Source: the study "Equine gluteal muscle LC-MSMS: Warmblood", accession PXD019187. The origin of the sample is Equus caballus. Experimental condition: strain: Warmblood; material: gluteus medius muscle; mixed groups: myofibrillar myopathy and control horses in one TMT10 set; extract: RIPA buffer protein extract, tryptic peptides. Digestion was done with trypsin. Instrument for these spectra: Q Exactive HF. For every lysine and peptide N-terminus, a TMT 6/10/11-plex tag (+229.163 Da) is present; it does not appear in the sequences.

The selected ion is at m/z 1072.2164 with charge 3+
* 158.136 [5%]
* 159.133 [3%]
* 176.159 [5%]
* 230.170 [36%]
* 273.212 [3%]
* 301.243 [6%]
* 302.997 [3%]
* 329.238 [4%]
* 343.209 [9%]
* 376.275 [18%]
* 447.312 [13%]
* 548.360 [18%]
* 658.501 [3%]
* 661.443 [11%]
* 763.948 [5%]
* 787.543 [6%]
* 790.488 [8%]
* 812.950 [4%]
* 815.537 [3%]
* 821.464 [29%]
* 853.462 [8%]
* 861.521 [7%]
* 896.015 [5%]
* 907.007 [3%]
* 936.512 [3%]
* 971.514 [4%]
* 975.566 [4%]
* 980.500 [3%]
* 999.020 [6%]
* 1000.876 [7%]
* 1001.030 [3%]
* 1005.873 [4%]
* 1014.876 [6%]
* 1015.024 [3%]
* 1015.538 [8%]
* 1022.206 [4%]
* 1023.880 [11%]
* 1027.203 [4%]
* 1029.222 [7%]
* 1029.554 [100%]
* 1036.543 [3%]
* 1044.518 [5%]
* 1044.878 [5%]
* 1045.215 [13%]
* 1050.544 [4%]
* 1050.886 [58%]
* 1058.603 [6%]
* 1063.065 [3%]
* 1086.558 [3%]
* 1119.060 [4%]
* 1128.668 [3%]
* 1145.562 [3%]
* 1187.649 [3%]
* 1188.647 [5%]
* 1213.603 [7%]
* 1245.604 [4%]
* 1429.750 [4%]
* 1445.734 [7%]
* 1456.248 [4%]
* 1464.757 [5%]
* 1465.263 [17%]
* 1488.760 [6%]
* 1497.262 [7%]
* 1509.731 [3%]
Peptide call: VKEM[Oxidation]TERLEDEEEM[Oxidation]NAELTAK
Probability: 0.99
Monoisotopic mass: 3213.6353 Da | Mass error: -2.5 ppm | Share of listed intensity explained: 39% | Precursor neutral mass: 3213.627 Da
Annotated peaks: 230.170 tag ion | 301.243 a1 | 329.238 b1 | 376.275 y1 | 447.312 y2 | 548.360 y3 | 658.501 a2 | 661.443 y4 | 787.543 a3 | 790.488 y5 | 815.537 b3 | 853.462 b10 2+ | 861.521 y6 | 975.566 y7 | 1050.886 precursor-CH4SO 3+ | 1058.603 y8-CH4SO | 1128.668 b6-CH4SO | 1187.649 y9-CH4SO | 1445.734 y11-CH4SO | 1509.731 y11